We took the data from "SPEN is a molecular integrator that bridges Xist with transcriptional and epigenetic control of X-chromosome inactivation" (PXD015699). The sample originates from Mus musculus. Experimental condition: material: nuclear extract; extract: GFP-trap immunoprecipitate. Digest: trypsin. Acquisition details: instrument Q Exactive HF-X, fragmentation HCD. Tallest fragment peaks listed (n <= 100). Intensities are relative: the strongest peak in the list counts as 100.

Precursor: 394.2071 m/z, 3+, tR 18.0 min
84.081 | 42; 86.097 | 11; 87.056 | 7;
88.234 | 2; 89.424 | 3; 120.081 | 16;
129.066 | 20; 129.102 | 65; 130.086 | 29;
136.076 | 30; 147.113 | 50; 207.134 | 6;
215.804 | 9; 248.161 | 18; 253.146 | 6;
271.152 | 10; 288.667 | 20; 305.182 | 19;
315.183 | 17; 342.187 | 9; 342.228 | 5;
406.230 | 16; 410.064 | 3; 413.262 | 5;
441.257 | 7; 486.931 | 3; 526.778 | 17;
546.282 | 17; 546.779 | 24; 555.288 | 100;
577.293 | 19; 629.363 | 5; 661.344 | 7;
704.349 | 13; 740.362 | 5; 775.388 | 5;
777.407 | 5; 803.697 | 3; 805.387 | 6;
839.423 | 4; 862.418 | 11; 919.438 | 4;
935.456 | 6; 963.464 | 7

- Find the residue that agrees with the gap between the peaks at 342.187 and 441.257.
  They sit 99.070 apart, and that matches valine (V) (residue mass 99.068).

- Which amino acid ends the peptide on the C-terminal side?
  K, lysine.

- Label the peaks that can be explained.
  y1 147.113; y2 248.161; y3 305.182; y4 406.230; y6 577.293; y7 740.362; y8 839.423; y10^2 526.778; y11^2 555.288; b2 129.066; b4 342.187; b5 441.257; b7 661.344; b8 775.388; y1-H2O 129.102; y1-NH3 130.086; y11-H2O^2 546.282; y11-NH3^2 546.779; a5 413.262; internal-GGR 271.152; immonium K-NH3 84.081; immonium N 87.056; immonium Y 136.076

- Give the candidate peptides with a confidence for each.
  AGGRVYGNTGTK
Estimated probability: 99%